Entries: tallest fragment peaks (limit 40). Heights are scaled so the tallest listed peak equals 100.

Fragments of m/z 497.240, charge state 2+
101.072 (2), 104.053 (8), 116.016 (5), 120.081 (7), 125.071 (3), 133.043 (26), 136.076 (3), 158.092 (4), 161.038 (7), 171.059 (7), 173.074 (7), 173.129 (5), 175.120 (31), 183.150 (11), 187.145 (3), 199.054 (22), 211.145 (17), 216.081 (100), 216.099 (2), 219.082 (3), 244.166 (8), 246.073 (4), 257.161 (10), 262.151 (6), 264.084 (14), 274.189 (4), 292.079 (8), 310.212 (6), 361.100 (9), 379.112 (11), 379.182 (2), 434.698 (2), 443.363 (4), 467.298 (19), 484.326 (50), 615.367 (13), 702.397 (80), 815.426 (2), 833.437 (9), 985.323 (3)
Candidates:
1. C(+57.02)MSMPLVR, probability 99%
Modified residues: carbamidomethylation on C1
Chemical formula: C40H72N12O11S3
Calculated monoisotopic mass: 992.4606 Da
Share of listed intensity explained: 63%
Observed mass: 992.465 Da
Residues the ladder does not order: P5-L6
Peaks accounted for: 702.397 [y6], 484.326 [y4], 175.120 [y1], 133.043 [a1], 467.298 [y4-NH3], 211.145 [PL internal], 264.084 [a2], 615.367 [y5], 379.112 [b3], 183.150 [PL-CO internal], 257.161 [y2-NH3], 361.100 [b3-H2O], 833.437 [y7], 292.079 [b2], 104.053 [immonium M], 310.212 [PLV internal], 158.092 [y1-NH3], 274.189 [y2], 219.082 [MS internal], 815.426 [y7-H2O]

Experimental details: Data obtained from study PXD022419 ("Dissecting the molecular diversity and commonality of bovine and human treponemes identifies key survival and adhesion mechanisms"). The sample: material: cell pellet. Digestion: trypsin. The instrument in this experiment was Q Exactive.